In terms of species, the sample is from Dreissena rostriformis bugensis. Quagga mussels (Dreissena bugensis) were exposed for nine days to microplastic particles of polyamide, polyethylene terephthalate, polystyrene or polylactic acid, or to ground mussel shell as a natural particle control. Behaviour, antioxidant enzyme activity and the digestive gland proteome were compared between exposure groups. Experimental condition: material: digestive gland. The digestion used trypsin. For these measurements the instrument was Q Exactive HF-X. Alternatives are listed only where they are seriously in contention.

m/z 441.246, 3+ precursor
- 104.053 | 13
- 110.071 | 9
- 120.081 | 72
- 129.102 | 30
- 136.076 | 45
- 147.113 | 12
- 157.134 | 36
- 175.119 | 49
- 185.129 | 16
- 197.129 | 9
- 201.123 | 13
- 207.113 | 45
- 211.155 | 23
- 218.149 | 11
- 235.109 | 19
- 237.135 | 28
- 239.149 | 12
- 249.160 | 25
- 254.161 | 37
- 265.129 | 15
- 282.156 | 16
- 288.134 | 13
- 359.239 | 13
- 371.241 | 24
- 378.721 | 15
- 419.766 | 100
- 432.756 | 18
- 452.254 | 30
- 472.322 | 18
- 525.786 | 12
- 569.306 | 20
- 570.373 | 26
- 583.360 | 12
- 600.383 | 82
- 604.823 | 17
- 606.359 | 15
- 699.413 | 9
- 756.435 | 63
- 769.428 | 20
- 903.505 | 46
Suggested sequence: IASFFGEKAPVR
Confidence in the match: 70%
Alternative assignments: LASFFGEKAPVR [30%]
Measured neutral mass: 1320.716 Da
Fragment ions for the leading candidate:
m/z 120.081: Imm-F
m/z 157.134: a2
m/z 175.119: y1
m/z 185.129: b2
m/z 371.241: y3
m/z 378.721: y7 2+
m/z 452.254: y8 2+
m/z 525.786: y9 2+
m/z 569.306: y10 2+
m/z 570.373: y5
m/z 604.823: y11 2+
m/z 699.413: y6
m/z 756.435: y7
m/z 903.505: y8